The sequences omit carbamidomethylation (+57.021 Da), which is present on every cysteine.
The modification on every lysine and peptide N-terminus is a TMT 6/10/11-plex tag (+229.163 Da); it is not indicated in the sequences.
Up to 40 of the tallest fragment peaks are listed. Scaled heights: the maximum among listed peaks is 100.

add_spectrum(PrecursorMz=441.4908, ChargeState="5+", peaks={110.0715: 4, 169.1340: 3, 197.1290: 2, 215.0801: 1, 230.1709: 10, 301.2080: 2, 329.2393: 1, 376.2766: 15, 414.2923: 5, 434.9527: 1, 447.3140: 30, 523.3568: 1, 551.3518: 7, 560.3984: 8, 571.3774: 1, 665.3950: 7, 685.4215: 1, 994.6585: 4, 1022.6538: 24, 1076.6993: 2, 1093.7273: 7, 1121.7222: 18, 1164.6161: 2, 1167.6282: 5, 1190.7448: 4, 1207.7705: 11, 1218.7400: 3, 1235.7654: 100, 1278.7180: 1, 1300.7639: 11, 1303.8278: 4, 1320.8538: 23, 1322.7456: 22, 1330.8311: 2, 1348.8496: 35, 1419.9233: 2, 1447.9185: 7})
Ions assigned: 376.2766 y1 +K; 447.3140 y2 +A; 560.3984 y3 +I; 301.2080 b1 +A; 414.2923 b2 +I; 551.3518 b3 +H; 665.3950 b4 +N; 1022.6538 b5 +K; 1121.7222 b6 +V; 1235.7654 b7 +N; 1348.8496 b8 +I; 1447.9185 b9 +V; 1218.7400 b7-NH3; 1330.8311 b8-H2O; 523.3568 a3; 994.6585 a5; 1093.7273 a6; 1207.7705 a7; 1320.8538 a8; 1419.9233 a9; 169.1340 internal-VP-CO; 197.1290 internal-VP; 571.3774 internal-NKV; 685.4215 internal-NKVN; 110.0715 imm(H); 230.1709 tag ion
Proposed sequence: AIHNKVNIVPVIAK
Match confidence: very strong, 99%
Formula: C94[13C]12H182N23[15N]3O23 | Explained intensity: 86% | Bond coverage: 12 of 13 | Protein match: Septin-2 (SEPTIN2, Q15019) | Residues: 170-183 | Measured neutral mass: 2202.418 Da | Order not shown by the fragments: P10-V11

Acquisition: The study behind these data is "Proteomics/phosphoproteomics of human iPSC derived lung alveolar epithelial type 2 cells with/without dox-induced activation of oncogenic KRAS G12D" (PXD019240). The sample comes from Homo sapiens. Enzyme used for proteolysis: trypsin. These spectra were measured on Q Exactive HF-X. Fragments with a clear isotope pattern were recalculated as singly charged ions.